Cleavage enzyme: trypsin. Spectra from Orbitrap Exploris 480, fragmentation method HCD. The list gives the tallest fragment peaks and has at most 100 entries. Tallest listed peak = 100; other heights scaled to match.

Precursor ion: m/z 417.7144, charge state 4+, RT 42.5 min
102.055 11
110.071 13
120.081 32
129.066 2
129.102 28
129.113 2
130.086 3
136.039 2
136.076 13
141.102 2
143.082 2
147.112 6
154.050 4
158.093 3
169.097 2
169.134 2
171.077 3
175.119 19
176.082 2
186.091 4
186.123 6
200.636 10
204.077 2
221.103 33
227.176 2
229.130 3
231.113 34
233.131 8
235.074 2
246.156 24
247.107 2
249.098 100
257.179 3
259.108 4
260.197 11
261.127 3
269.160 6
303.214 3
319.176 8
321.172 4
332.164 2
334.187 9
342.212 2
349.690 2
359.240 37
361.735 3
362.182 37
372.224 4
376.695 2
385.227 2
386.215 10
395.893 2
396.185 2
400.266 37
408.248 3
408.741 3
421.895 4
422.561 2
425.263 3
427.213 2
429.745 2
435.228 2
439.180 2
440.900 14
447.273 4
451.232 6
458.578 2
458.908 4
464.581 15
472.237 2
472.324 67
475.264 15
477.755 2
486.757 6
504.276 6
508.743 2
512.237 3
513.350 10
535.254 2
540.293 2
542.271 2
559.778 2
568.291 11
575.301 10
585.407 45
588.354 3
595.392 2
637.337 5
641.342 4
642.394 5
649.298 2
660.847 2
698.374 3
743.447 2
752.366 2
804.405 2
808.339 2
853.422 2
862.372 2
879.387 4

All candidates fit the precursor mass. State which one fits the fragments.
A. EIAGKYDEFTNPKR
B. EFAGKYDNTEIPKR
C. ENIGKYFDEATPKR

B
Counting the matched b and y ions gives 4 for A, 15 for B and 4 for C.

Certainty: 0.99
Interpreted peaks: 400.27 y3 | 120.08 imm F | 175.12 y1 | 464.58 y12³⁺ | 440.90 y11³⁺ | 136.08 imm Y | 102.06 a1 | 568.29 y9²⁺ | 200.64 y3²⁺ | 513.35 y4 | 486.76 y8²⁺ | 642.39 y5 | 421.90 y10³⁺ | 259.11 b2-H2O | 372.22 y6²⁺ | 257.18 y4²⁺ | 303.21 y2 | 158.09 y1-NH3 | 129.11 imm R | 559.78 y9-NH3²⁺ | 743.45 y6 | 660.85 y11²⁺ | 477.76 y8-H2O²⁺